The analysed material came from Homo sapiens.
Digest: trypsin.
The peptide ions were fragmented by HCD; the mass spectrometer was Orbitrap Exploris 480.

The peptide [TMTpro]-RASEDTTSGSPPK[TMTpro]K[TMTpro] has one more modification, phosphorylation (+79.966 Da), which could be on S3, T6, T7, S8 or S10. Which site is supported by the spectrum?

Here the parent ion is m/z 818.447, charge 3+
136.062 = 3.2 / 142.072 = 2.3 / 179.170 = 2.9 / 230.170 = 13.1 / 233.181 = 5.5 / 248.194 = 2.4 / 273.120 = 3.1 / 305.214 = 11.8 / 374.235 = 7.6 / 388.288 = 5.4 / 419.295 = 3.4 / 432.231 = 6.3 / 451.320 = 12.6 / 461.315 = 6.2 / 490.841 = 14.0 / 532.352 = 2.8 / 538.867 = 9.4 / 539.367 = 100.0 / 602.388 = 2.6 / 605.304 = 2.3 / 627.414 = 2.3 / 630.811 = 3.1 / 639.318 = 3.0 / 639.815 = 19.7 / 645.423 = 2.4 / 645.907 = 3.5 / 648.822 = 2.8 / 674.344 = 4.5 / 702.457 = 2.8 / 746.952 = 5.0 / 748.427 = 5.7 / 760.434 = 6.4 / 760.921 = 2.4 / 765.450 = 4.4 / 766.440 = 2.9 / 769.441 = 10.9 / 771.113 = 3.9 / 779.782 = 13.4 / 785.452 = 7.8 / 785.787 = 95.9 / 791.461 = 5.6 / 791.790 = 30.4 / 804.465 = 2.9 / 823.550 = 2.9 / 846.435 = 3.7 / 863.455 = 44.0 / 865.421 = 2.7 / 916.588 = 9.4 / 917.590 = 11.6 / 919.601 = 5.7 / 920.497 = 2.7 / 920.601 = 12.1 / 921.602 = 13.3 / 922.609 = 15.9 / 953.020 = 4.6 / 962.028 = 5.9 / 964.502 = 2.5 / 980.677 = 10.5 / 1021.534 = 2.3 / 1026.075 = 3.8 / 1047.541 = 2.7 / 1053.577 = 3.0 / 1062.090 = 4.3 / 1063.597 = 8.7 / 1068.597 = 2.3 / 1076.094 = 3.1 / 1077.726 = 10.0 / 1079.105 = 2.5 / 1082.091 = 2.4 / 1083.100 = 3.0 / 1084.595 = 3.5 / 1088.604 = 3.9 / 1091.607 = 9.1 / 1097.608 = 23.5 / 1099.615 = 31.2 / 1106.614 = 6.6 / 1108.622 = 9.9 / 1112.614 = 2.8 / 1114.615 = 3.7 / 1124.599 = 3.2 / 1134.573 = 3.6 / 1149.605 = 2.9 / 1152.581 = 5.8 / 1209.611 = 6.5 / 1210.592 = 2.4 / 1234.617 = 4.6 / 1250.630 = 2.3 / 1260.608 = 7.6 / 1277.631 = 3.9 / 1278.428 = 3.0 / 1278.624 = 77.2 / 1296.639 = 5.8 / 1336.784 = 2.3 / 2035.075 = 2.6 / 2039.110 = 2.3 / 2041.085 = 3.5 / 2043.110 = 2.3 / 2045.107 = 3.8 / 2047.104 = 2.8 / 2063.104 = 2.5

With the modification at S10, the peptide reads [TMTpro]-RASEDTTSGS[Phospho]PPK[TMTpro]K[TMTpro]. Placement on S10 fits b_9^2 at 605.304, b_8 at 1152.581 and b_9 at 1209.611; placement on S8 does not. What is seen for b_9^2 at 605.304, b_8 at 1152.581 and b_9 at 1209.611 fits S10 and does not fit T7. ion(s): b_6 at 964.502, b_8 at 1152.581 and b_9 at 1209.611 | fits: S10 | does not fit: T6.

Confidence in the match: almost certain, 99%
Marked peaks:
305.214 → intact tag
432.231 → b_5^2
451.320 → y_1
461.315 → b_1
490.841 → y_3^2
532.352 → b_2
539.367 → y_4^2
602.388 → y_6-H3PO4^2
605.304 → b_9^2
627.414 → int(PPK[TMTpro])
639.815 → b_10-H3PO4^2
645.907 → y_7-H3PO4^2
746.952 → y_9-H3PO4^2
748.427 → b_4
785.787 → precursor-H3PO4^3
804.465 → y_10-H3PO4^2
846.435 → b_5-NH3
863.455 → b_5
953.020 → b_13-H3PO4^2
964.502 → b_6
980.677 → y_3
1047.541 → b_7-H2O
1077.726 → y_4
1134.573 → b_8-H2O
1152.581 → b_8
1209.611 → b_9
1278.624 → b_10-H3PO4